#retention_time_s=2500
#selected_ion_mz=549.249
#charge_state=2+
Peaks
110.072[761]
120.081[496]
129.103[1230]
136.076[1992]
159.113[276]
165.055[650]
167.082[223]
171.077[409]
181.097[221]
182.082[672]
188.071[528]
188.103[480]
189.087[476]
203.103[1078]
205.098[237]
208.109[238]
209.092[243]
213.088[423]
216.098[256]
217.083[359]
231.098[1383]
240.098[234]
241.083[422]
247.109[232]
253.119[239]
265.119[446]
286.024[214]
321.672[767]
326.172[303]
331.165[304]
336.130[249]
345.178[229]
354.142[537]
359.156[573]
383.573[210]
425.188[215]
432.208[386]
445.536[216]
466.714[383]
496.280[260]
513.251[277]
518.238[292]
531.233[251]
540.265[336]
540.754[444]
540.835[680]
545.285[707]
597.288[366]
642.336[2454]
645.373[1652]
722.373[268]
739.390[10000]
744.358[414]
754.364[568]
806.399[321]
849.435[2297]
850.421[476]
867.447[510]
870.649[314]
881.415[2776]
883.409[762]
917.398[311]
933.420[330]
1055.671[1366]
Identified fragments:
ion	m/z
y_7	881.415
immonium H	110.072
b_3	354.142
immonium F	120.081
a_2	189.087
y_6	744.358
y_7-H2O++	432.208
b_8++	466.714
y_5	597.288
b_2	217.083
b_3-H2O	336.130
y_2	253.119
Candidate peptides:
- SEHFTKDSF	98%
Modifications: none
Intensity explained: 16%
Cleavages seen: 5 of 8
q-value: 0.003
Protein: Peroxynitrite isomerase THAP4 (THAP4, Q8WY91)
Protein positions: 57-65
Organism: Homo sapiens
Neutral mass: 1096.483 Da

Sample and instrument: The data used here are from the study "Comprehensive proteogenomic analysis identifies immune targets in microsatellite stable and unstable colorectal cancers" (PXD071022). Organism of origin: Homo sapiens. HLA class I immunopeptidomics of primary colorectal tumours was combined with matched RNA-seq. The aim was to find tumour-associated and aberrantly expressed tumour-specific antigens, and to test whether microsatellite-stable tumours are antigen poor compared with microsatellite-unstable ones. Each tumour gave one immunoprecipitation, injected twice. No enzymatic digestion preceded the measurement of these peptides. Mass spectrometer: Orbitrap Ascend.